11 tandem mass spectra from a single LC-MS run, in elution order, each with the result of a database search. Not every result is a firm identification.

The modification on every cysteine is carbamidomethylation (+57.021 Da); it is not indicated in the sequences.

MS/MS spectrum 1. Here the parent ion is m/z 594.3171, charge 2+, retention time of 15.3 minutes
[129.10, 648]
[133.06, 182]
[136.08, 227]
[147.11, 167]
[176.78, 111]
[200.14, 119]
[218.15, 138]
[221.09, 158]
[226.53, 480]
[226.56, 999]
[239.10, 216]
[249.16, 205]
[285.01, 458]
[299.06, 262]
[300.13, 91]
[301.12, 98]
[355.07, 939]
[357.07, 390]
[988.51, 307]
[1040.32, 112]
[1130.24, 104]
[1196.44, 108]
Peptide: AKENADELVAK
Chance of being right: 90%
Intensity explained: 21%
Bonds covered: 3 of 10
Measured neutral mass: 1186.620 Da
Peak assignments: 129.10 (y_1-H2O); 147.11 (y_1); 200.14 (b_2); 218.15 (y_2); 988.51 (y_9)

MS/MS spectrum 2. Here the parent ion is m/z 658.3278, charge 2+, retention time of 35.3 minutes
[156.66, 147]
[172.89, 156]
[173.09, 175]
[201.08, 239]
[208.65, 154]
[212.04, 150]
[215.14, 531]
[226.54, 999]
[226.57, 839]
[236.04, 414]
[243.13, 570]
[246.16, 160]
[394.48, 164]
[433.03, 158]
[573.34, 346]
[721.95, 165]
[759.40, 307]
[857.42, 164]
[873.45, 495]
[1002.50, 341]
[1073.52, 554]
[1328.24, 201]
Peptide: IEAENGELDVAR
Chance of being right: 99%
Intensity explained: 40%
Bonds covered: 5 of 11
Measured neutral mass: 1314.641 Da
Peak assignments: 215.14 (a_2); 243.13 (b_2); 246.16 (y_2); 573.34 (y_5); 759.40 (y_7); 873.45 (y_8); 1073.52 (y_10)

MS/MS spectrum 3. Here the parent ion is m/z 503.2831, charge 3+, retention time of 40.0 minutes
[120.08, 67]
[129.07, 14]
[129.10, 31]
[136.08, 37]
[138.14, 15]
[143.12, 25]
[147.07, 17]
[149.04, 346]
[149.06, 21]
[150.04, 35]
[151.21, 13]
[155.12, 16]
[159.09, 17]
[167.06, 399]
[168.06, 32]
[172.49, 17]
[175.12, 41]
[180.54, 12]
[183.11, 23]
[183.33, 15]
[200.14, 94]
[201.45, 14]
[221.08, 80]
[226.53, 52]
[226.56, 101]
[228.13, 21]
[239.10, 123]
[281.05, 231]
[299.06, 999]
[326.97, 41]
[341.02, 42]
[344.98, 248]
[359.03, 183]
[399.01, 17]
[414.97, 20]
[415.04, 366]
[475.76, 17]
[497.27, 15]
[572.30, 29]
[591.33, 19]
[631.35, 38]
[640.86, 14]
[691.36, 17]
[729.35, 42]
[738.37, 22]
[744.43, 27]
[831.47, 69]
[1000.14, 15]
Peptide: NLVGVGHSLGGGTLAR
Chance of being right: 90%
Intensity explained: 8%
Bonds covered: 6 of 15
Measured neutral mass: 1506.827 Da
Peak assignments: 175.12 (y_1); 200.14 (a_2); 228.13 (b_2); 475.76 (y_10-H2O^2); 591.33 (y_13^2); 631.35 (y_7); 640.86 (y_14^2); 744.43 (y_8); 831.47 (y_9)

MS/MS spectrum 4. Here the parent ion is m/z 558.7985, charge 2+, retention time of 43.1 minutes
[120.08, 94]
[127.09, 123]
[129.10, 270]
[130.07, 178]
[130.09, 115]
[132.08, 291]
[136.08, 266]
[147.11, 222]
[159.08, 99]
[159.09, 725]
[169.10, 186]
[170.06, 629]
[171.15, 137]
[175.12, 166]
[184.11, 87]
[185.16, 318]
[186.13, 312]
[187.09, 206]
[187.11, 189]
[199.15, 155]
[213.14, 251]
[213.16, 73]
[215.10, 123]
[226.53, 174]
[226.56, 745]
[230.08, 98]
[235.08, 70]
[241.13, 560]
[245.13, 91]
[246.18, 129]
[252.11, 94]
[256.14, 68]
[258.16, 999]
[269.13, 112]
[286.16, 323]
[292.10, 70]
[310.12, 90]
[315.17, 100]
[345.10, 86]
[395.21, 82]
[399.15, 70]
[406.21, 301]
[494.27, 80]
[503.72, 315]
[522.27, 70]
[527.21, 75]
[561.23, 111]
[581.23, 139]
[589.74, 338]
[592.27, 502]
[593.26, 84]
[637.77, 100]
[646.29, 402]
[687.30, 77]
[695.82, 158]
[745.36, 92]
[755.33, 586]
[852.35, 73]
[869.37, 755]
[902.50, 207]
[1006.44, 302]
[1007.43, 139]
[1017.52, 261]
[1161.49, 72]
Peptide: VDDNISNIVK
Chance of being right: 90%
Intensity explained: 11%
Bonds covered: 4 of 9
Measured neutral mass: 1115.582 Da
Peak assignments: 129.10 (y_1-H2O); 130.09 (y_1-NH3); 147.11 (y_1); 187.11 (a_2); 215.10 (b_2); 246.18 (y_2); 902.50 (y_8); 1017.52 (y_9)
Probably mixed in: WVVIGDHNYGEGSSR, charge 3, m/z 559.27; its peaks: 175.12 (y_1); 286.16 (b_2); 406.21 (y_4); 592.27 (y_6); 869.37 (y_8); 1006.44 (y_9)

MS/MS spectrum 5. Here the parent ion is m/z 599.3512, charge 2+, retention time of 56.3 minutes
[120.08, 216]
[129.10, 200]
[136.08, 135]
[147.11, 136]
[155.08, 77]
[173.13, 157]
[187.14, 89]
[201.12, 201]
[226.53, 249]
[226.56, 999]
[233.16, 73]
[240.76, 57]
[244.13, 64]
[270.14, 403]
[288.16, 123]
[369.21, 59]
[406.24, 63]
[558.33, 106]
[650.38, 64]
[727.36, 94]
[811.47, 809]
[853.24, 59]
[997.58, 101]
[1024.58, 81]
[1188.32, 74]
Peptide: SLSVPGVAVNVR
Chance of being right: 90%
Intensity explained: 45%
Bonds covered: 4 of 11
Measured neutral mass: 1196.688 Da
Peak assignments: 155.08 (int PG); 173.13 (a_2); 201.12 (b_2); 270.14 (b_3-H2O); 288.16 (b_3); 369.21 (b_4-H2O); 406.24 (y_8^2); 558.33 (y_5); 811.47 (y_8); 997.58 (y_10)

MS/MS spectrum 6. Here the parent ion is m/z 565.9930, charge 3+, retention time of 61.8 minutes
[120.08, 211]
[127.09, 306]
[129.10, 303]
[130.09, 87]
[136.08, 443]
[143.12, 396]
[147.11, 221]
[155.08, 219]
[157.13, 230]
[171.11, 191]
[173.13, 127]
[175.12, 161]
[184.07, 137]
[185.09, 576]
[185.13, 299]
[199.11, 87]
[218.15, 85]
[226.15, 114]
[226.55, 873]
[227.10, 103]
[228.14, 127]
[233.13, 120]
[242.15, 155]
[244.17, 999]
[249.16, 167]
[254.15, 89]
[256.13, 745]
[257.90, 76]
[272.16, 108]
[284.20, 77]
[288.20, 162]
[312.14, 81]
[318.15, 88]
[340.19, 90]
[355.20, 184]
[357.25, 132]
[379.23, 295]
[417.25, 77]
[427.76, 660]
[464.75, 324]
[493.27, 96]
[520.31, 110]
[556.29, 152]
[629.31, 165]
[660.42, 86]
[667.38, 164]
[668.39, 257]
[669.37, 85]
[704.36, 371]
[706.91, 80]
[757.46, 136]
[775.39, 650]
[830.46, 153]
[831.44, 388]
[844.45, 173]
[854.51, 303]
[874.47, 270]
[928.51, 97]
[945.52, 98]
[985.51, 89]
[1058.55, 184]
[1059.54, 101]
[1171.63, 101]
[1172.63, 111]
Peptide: LAVIQLDVSKPDEIR
Chance of being right: 90%
Intensity explained: 10%
Bonds covered: 7 of 14
Measured neutral mass: 1694.957 Da
Peak assignments: 157.13 (a_2); 175.12 (y_1); 185.13 (b_2); 284.20 (b_3); 288.20 (y_2); 844.45 (y_7); 1058.55 (y_9); 1171.63 (y_10); 1172.63 (y_10 iso1)

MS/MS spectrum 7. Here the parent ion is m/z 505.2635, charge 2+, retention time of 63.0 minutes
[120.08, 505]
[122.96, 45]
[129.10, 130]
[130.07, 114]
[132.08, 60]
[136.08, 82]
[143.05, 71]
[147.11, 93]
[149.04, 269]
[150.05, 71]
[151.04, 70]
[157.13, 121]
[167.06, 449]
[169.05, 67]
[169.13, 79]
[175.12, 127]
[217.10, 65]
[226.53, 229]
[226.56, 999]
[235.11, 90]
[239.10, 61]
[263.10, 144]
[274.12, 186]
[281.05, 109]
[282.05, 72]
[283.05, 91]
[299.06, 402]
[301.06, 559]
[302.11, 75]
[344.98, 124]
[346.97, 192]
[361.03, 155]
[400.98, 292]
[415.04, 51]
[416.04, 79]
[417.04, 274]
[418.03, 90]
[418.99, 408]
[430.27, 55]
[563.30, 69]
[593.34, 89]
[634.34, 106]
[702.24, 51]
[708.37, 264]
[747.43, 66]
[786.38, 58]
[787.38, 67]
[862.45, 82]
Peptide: FDLASITDK
Chance of being right: 90%
Intensity explained: 16%
Bonds covered: 5 of 8
Measured neutral mass: 1008.512 Da
Peak assignments: 120.08 (Imm-F); 129.10 (y_1-H2O); 147.11 (y_1); 235.11 (a_2); 263.10 (b_2); 563.30 (y_5); 634.34 (y_6); 747.43 (y_7); 862.45 (y_8)

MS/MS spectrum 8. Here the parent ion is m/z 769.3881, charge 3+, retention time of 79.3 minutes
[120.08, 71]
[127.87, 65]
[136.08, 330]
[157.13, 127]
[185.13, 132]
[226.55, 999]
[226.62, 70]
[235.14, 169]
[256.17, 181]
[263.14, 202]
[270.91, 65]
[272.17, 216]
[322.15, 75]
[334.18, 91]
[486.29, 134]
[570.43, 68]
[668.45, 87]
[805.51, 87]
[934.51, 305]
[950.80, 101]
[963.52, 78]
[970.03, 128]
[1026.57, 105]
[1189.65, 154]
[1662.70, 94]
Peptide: VYAAGSEDMDTLTFHAPVLLR
Chance of being right: 60%
Measured neutral mass: 2305.142 Da
Peak assignments: 120.08 (Imm-F); 136.08 (Imm-Y); 235.14 (a_2); 263.14 (b_2); 334.18 (b_3); 668.45 (y_6); 805.51 (y_7)

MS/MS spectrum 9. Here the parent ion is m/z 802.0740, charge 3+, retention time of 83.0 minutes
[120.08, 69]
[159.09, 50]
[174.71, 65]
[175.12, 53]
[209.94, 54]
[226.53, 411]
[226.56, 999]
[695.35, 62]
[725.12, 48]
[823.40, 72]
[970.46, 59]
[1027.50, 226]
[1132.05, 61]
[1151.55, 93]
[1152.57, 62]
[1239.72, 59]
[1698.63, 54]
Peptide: EQMLHGVLGADLIGFQTANYAR
Chance of being right: 90%
Intensity explained: 25%
Bonds covered: 6 of 21
Measured neutral mass: 2403.200 Da
Peak assignments: 120.08 (Imm-F); 175.12 (y_1); 695.35 (y_6); 823.40 (y_7); 970.46 (y_8); 1027.50 (y_9); 1151.55 (b_11)

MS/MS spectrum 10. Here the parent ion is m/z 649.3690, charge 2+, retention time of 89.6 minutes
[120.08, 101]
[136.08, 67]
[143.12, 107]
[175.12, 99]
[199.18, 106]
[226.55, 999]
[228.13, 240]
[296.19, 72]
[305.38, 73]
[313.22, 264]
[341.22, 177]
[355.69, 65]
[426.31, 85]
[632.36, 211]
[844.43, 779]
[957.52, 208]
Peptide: GLGLLPDLIACR
Chance of being right: 90%
Intensity explained: 57%
Bonds covered: 5 of 11
Measured neutral mass: 1296.723 Da
Peak assignments: 143.12 (a_2); 175.12 (y_1); 228.13 (b_3); 313.22 (a_4); 341.22 (b_4); 632.36 (y_5); 844.43 (y_7); 957.52 (y_8)

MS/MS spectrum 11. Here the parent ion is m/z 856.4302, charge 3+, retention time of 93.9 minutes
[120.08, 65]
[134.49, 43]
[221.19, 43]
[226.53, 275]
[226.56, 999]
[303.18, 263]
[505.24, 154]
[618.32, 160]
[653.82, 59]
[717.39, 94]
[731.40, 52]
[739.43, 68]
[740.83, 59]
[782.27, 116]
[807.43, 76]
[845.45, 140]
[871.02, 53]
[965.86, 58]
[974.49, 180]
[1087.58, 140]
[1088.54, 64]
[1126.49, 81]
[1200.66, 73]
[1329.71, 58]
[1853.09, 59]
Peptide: GNGDEPLSGGQNIQLLEQVISDQR
Chance of being right: 90%
Intensity explained: 37%
Bonds covered: 9 of 23
Measured neutral mass: 2566.269 Da
Peak assignments: 303.18 (y_2); 505.24 (y_4); 618.32 (y_5); 717.39 (y_6); 845.45 (y_7); 974.49 (y_8); 1087.58 (y_9); 1126.49 (b_12); 1200.66 (y_10)

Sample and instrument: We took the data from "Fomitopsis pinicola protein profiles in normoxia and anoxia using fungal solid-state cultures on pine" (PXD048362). The biological source of the sample is Fomitopsis pinicola. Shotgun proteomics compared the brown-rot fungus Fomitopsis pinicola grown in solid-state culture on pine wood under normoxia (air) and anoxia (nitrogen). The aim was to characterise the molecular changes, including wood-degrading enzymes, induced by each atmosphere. Protease for the digest: trypsin. Data were collected on Orbitrap Exploris 480.